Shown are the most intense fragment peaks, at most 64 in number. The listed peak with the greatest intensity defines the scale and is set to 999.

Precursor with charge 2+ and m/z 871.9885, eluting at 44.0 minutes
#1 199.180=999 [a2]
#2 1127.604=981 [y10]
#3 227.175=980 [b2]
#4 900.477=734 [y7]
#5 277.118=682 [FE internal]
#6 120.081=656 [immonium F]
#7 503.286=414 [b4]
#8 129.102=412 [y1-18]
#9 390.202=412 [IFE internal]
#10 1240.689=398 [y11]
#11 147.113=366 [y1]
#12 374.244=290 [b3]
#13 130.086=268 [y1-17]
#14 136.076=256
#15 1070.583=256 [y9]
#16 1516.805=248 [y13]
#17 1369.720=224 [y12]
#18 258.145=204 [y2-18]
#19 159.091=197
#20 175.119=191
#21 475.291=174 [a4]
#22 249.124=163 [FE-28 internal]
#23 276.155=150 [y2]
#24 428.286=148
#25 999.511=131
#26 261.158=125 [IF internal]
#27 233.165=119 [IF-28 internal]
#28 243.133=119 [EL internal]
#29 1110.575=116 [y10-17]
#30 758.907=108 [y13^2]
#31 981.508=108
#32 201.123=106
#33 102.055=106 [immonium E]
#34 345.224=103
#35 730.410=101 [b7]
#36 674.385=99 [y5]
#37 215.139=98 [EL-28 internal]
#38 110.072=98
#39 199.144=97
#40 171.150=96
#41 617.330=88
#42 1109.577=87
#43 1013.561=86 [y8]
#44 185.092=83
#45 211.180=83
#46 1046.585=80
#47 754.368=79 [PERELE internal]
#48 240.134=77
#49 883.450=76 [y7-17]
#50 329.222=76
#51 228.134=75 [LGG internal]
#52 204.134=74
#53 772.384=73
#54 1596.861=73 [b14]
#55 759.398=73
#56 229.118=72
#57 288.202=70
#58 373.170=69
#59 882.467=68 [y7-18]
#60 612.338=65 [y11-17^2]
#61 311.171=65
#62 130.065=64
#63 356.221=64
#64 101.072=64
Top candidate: LIFELGGLPERELEK - 99%
Mods: none
Formula: C80H131N19O24
Mass error: +0.6 ppm
Matched intensity: 79%
Measured neutral mass: 1741.962 Da
Residues whose order the peaks leave open: P9-E10, R11-L13

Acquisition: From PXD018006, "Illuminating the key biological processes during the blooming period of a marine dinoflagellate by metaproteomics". Sample species: Prorocentrum donghaiense. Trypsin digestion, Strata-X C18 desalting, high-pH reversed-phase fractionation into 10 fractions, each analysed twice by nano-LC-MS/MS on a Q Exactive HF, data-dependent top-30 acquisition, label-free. Experimental condition: material: cells (field phytoplankton); setting: coastal sea, dinoflagellate bloom area; extract: tryptic peptides, high-pH reversed-phase fraction. Protease used: trypsin. Peptides were fragmented with HCD and the spectra were recorded on Q Exactive HF.